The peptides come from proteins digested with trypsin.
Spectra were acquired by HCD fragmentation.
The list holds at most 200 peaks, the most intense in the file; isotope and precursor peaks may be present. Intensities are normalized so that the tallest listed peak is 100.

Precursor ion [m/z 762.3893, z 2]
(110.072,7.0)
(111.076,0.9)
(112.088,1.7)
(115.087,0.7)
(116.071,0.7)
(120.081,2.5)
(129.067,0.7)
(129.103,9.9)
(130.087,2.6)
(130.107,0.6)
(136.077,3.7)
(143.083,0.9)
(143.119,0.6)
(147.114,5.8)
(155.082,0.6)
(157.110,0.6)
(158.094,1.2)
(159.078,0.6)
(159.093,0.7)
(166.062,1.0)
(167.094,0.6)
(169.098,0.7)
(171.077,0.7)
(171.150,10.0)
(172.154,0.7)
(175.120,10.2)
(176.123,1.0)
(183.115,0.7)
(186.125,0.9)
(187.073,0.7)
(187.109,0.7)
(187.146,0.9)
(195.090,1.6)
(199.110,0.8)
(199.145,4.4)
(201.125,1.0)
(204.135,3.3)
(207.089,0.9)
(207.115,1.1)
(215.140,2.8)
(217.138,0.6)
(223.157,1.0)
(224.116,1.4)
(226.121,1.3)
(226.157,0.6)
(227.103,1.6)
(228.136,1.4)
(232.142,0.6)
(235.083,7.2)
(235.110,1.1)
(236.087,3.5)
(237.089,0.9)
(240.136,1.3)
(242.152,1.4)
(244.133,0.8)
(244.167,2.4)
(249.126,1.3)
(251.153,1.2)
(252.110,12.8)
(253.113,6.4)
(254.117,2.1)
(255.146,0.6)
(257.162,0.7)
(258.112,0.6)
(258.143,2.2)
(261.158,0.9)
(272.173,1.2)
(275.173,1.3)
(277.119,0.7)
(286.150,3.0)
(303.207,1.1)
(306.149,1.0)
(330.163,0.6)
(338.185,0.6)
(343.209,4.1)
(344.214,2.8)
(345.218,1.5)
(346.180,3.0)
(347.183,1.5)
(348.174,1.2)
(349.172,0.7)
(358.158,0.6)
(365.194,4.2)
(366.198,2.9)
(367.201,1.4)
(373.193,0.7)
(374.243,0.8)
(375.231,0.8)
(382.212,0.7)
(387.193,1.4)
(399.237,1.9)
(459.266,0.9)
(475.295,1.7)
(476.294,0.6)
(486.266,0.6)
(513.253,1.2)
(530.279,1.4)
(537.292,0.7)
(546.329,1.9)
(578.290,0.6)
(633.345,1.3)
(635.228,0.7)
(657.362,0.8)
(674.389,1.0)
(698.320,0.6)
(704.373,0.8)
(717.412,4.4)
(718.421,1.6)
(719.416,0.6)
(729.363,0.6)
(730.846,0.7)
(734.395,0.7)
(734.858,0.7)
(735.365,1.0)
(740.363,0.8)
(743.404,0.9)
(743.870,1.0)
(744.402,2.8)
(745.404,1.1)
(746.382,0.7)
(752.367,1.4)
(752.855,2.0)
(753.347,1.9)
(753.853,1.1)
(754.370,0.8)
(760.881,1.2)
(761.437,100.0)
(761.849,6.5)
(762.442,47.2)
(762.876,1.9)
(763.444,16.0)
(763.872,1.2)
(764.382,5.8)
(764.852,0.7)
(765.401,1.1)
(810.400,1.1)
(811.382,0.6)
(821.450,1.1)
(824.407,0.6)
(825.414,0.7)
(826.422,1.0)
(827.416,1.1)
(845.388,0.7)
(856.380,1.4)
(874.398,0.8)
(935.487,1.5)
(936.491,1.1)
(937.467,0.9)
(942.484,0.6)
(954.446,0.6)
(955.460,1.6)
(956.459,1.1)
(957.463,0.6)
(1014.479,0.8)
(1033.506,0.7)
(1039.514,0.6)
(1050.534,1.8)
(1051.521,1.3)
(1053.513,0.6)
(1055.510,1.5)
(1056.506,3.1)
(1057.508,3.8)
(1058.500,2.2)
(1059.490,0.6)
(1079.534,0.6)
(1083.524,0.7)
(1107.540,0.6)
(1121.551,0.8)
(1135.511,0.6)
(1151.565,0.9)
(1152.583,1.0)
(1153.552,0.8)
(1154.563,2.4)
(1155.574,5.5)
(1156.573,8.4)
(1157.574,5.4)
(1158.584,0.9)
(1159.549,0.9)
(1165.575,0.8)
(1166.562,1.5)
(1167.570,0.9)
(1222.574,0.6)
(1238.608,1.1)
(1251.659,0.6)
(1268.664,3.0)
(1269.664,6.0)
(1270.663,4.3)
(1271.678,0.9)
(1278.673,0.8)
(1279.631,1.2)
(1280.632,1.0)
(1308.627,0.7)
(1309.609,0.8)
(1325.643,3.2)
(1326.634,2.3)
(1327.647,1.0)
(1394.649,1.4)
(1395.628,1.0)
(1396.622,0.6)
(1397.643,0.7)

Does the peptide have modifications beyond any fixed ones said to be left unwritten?
None.

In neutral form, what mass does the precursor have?
1522.764 Da, where the mass equals 2 times (m/z − 1.00728).

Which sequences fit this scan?
VVSSTDNFQATVQK 99%

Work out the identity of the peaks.
y1 (147.114) | y2 (275.173) | y3 (374.243) | y4 (475.295) | y5 (546.329) | y6 (674.389) | y7 (821.450) | y9 (1050.534) | y10 (1151.565) | y11 (1238.608) | y12 (1325.643) | b2 (199.145) | y1-H2O (129.103) | y1-NH3 (130.087) | y2-H2O (257.162) | y2-NH3 (258.143) | y6-NH3 (657.362) | y9-NH3 (1033.506) | y12-NH3 (1308.627) | a2 (171.150) | imm. F (120.081) | y1-H2O+i (130.107) | a2+i (172.154) | y4+i (476.294)

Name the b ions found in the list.
b2.

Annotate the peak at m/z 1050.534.
m/z 1050.534 represents y9, namely the last 9 residues (DNFQATVQK), charge 1+.

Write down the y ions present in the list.
y1, y2, y3, y4, y5, y6, y7, y9, y10, y11 and y12.